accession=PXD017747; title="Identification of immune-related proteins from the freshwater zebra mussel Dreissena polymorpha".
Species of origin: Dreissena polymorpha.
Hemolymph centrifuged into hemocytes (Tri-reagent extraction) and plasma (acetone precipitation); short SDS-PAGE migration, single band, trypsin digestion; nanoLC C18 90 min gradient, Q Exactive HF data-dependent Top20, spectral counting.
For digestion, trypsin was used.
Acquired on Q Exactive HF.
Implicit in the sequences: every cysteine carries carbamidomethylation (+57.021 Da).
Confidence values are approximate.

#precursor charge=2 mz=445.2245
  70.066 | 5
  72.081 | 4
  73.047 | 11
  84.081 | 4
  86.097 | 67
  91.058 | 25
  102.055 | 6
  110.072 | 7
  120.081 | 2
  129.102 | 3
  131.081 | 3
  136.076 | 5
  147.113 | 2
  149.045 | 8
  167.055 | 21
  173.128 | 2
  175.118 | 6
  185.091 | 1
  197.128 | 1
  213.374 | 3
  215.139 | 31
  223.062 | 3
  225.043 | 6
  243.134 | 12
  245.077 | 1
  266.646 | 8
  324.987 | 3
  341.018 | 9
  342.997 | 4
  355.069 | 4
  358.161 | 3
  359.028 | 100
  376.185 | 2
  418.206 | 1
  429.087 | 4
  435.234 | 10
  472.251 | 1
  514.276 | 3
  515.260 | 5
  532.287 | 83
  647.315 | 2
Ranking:
1. LEDPPYR (prob. 85%)
2. anything else (prob. 15%)
Mods: none | Precursor mass error: +0.4 ppm | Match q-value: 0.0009 | Taxon: Dreissena polymorpha | Order not fixed by the main ion series: L1-E2, P5-Y6
Marked peaks: y1 = 175.118 | y3 = 435.234 | y4 = 532.287 | y4(2+) = 266.646 | y5 = 647.315 | b2 = 243.134 | b3 = 358.161 | y3-NH3 = 418.206 | y4-H2O = 514.276 | y4-NH3 = 515.260 | a2 = 215.139 | internal ED = 245.077 | immonium P = 70.066 | immonium L/I = 86.097 | immonium E = 102.055 | immonium Y = 136.076